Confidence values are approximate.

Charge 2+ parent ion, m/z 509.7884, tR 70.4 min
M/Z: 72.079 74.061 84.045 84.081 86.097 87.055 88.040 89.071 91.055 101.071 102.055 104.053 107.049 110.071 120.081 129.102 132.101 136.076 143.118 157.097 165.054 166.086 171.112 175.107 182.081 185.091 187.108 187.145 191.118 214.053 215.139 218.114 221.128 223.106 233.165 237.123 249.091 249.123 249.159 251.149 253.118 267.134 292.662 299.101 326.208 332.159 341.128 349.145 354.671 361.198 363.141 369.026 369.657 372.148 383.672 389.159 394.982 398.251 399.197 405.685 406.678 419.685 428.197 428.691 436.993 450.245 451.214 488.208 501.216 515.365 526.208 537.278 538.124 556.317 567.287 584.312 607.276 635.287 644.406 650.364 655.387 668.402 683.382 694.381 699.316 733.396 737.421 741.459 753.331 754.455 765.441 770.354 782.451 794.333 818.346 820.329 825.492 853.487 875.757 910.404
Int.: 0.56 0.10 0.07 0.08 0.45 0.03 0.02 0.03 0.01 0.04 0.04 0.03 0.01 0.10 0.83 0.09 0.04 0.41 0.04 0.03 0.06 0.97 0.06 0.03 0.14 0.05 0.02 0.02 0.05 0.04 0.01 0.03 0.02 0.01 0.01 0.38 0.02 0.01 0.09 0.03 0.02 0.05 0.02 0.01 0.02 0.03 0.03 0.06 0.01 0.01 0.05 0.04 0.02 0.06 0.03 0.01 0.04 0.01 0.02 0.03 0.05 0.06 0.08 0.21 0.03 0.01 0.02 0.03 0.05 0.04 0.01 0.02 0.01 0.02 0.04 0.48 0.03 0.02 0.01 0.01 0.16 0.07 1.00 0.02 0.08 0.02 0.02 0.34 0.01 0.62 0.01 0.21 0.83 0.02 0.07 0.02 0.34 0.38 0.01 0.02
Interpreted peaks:
mz,ion
72.079,immonium V
84.045,immonium E-18
86.097,immonium L/I
101.071,immonium Q
102.055,immonium E
120.081,immonium F
143.118,int(VA-28)
166.086,y1
171.112,int(VA)
237.123,y2
292.662,b5^2
398.251,b3
556.317,a5
567.287,b5-17
584.312,b5
655.387,a6
683.382,b6
754.455,a7
782.451,b7
825.492,a8
853.487,b8
Peptide: RLQGEVVAF 98%
Theoretical neutral mass: 1017.5607 Da; Precursor error: +1.5 ppm; Explained intensity: 66%; Cleavages seen: 5 of 8; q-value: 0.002; Source protein: Protein LSM12 (LSM12, Q3MHD2); Species: Homo sapiens; Residues the ladder does not order: R1-Q3, G4-E5

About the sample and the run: The sample was taken from Homo sapiens. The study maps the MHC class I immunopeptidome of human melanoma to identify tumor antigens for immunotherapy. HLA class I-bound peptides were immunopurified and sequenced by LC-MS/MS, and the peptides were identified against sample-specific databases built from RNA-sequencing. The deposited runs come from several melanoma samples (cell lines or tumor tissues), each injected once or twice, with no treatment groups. Conditions of this sample: extract: MHC class I immunoprecipitated peptides. Was there a digestion step? No, the peptides were measured without protease treatment. The instrument in this experiment was orbitrap.